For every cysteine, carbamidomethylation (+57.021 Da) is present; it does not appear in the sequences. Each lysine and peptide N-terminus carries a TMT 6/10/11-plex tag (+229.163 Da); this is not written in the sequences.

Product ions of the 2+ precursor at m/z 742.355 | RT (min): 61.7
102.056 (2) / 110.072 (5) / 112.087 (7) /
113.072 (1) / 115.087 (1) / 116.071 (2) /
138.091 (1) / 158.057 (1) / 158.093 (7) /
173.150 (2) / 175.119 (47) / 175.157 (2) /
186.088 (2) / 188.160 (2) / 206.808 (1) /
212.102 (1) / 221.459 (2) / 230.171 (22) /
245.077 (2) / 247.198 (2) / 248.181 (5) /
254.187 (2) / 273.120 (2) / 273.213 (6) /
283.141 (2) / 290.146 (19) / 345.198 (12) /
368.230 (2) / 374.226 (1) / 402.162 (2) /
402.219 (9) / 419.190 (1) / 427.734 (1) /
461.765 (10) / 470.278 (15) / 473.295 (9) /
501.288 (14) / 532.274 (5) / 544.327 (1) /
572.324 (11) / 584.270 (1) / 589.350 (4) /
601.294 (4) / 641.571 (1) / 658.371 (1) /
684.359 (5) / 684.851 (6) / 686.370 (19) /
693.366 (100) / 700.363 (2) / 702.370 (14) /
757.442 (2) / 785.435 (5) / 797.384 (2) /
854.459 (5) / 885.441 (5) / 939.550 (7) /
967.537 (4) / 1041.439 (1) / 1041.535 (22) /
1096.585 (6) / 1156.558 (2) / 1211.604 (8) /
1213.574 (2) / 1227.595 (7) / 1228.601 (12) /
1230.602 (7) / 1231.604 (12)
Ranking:
1. DGVANVS[Phospho]IEDR [99%]
Formula: C55[13C]4H100N16[15N]O25P
Calculated monoisotopic mass: 1482.6918 Da
Share of listed intensity explained: 70%
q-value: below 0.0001
Measured neutral mass: 1482.695 Da
Order not fixed by the main ion series: none
What each peak is: 175.12 y1+; 290.15 y2+; 419.19 y3+; 532.27 y4+; 345.20 b1+; 402.22 b2+; 501.29 b3+; 572.32 b4+; 686.37 b5+; 785.44 b6+; 158.09 y1-NH3+; 273.12 y2-NH3+; 402.16 y3-NH3+; 601.29 y5-H3PO4+; 700.36 y6-H3PO4+; 885.44 y8-H3PO4+; 1041.54 y10-H3PO4+; 854.46 b7-H3PO4+; 967.54 b8-H3PO4+; 1096.59 b9-H3PO4+; 1211.60 b10-H3PO4+; 374.23 a2+; 473.30 a3+; 544.33 a4+; 658.37 a5+; 757.44 a6+; 693.37 prec-H3PO4++; 186.09 internal AN; 245.08 internal ED; 102.06 immonium E; 112.09 immonium R-NH3; 230.17 intact tag

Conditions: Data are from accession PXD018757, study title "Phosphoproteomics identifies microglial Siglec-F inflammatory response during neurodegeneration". In terms of species, the sample is from Mus musculus. Recorded for this sample: method: TMT labelled, phosphopeptide enrichment, LC-MS/MS. The protease used was trypsin. Acquired with HCD fragmentation.